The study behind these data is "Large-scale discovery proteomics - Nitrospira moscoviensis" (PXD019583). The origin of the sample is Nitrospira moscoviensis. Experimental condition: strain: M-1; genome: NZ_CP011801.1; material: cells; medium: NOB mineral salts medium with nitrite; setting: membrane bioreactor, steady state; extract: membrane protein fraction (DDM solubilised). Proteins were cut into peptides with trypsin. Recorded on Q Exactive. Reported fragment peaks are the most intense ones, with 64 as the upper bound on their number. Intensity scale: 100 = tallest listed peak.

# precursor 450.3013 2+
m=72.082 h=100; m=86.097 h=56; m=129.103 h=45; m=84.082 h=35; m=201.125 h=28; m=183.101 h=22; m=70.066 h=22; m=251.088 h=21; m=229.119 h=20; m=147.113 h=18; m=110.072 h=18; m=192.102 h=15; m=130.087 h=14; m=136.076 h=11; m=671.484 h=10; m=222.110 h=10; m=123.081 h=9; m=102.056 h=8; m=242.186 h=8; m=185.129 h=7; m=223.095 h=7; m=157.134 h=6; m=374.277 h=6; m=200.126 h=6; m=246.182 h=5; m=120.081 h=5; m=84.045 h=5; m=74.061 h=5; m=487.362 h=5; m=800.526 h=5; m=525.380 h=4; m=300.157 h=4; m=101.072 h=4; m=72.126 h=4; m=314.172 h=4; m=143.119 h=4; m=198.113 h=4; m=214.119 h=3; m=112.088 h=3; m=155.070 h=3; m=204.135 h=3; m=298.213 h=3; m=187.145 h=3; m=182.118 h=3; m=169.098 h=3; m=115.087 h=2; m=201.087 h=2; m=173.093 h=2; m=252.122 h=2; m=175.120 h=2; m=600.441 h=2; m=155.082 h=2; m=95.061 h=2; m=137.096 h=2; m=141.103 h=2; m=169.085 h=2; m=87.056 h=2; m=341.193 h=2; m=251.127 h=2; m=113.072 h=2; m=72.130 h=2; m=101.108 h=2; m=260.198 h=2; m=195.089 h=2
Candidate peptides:
  VEALLKVK: 99%
Calculated monoisotopic mass: 898.5852 Da
Mass error: +3.2 ppm
Share of listed intensity explained: 64%
Bonds covered: 7 of 7
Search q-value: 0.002
Residues whose order the peaks leave open: none
Explained peaks: y1 at 147.113; y2 at 246.182; y3 at 374.277; y4 at 487.362; y5 at 600.441; y6 at 671.484; y7 at 800.526; b2 at 229.119; b3 at 300.157; y1-18 at 129.103; y1-17 at 130.087; a2 at 201.125; internal AL-28 at 157.134; internal EA-28 at 173.093; internal AL at 185.129; internal EA at 201.087; internal LK at 242.186; internal ALL at 298.213; internal EAL at 314.172; V immonium at 72.082; E-18 immonium at 84.045; K-17 immonium at 84.082; L/I immonium at 86.097; K immonium at 101.108; E immonium at 102.056